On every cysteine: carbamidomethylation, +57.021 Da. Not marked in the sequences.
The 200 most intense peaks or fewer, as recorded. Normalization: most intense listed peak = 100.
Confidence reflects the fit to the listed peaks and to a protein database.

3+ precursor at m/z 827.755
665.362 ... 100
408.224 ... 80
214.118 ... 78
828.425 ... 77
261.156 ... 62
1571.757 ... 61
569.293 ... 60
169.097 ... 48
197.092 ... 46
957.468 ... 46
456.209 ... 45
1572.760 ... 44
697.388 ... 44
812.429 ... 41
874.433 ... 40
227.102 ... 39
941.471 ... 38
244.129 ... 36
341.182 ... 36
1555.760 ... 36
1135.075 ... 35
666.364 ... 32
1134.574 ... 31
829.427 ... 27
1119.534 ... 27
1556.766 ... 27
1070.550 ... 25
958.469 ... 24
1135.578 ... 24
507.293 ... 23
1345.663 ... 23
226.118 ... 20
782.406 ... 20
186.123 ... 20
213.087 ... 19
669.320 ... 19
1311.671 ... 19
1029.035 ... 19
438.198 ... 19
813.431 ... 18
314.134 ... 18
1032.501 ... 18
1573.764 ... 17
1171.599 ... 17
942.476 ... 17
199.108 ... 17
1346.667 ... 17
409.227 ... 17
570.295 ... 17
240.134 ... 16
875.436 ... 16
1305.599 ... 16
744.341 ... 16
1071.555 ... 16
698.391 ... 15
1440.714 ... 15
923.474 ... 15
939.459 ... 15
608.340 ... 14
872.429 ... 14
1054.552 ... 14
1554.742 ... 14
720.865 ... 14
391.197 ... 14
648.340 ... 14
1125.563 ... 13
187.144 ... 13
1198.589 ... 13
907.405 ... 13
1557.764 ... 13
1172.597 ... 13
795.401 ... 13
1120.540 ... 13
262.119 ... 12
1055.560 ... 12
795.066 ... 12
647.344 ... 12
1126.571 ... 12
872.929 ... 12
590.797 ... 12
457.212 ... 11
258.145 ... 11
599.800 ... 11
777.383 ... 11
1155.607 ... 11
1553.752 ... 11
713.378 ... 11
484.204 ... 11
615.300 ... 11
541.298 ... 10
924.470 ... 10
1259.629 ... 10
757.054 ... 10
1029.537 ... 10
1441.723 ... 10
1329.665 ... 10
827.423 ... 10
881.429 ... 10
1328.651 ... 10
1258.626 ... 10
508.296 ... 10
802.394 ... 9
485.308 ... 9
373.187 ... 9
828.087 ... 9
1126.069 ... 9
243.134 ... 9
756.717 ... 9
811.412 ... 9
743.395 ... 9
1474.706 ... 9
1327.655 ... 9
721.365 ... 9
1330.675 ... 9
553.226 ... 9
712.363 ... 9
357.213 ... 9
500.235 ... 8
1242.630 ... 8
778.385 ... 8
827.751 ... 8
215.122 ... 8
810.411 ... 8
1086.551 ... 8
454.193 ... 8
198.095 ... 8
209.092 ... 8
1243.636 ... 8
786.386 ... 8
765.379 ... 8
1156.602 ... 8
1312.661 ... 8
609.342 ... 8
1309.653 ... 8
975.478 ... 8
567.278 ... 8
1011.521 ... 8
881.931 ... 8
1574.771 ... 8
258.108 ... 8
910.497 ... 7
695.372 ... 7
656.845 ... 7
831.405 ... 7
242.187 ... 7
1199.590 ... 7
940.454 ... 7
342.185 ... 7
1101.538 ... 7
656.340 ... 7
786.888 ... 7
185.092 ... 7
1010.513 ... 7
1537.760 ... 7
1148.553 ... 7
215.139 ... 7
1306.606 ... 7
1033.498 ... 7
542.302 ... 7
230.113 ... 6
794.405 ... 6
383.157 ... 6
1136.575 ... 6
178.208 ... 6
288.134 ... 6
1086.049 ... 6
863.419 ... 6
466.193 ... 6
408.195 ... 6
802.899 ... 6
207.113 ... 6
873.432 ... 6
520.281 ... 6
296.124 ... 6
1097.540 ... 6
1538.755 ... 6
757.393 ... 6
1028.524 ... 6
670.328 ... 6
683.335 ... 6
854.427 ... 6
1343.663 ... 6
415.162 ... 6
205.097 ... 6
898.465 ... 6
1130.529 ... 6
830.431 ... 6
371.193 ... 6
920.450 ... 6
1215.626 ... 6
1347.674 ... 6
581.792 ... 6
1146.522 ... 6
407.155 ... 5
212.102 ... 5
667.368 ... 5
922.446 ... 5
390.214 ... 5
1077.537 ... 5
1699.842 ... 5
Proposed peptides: no reliable match
Precursor neutral mass: 2480.243 Da

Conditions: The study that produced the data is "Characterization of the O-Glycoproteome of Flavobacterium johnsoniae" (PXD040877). Taxonomy: Flavobacterium johnsoniae UW101. Sample details: strain: UW101; extract: SDS-PAGE gel bands, trypsin digest. Proteins were subjected to digestion with trypsin. Mass spectrometer: Orbitrap Fusion Lumos.